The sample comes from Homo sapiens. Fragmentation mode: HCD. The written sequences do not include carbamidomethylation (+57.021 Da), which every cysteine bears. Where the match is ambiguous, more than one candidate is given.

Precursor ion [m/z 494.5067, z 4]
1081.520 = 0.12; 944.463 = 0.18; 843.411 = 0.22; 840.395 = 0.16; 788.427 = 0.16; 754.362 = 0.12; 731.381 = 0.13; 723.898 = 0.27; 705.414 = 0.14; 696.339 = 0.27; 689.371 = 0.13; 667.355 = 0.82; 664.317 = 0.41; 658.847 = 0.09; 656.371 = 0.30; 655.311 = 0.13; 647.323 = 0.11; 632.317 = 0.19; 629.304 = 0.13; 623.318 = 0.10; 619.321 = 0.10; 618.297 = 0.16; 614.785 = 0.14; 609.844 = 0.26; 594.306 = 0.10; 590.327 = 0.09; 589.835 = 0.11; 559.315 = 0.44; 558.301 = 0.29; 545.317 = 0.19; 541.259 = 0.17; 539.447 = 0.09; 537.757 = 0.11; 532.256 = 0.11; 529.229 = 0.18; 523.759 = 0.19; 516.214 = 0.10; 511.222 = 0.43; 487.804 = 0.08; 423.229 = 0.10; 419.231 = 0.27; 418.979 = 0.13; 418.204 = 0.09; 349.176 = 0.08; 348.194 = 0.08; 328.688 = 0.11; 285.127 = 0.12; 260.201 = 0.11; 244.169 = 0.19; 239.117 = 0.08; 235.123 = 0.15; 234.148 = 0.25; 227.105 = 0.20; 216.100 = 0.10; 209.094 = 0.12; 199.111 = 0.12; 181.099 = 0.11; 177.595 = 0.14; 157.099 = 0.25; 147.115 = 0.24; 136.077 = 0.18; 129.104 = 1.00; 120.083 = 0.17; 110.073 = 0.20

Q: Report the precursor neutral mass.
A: A neutral mass of 1973.998 Da follows from (m/z − 1.00728) × 4.

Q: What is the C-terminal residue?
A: K, that is, lysine.

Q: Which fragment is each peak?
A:
m/z 147.115: y1+ +K
m/z 260.201: y2+ +L
m/z 705.414: y6+
m/z 487.804: y8++ +RI
m/z 545.317: y9++ +D
m/z 609.844: y10++ +E
m/z 667.355: y11++ +D
m/z 723.898: y12++ +I
m/z 788.427: y13++ +E
m/z 558.301: y14+++ +P
m/z 418.979: y14++++
m/z 216.100: b2+ +QS
m/z 529.229: b5+ +SPE
m/z 129.104: y1-H2O+
m/z 658.847: y11-NH3++
m/z 285.127: b3-H2O+
m/z 511.222: b5-H2O+
m/z 516.214: internal-DEDR
m/z 110.073: imm(H)

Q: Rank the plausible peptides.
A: QSSPEIDEDRIPNPHLK (confident, 99%)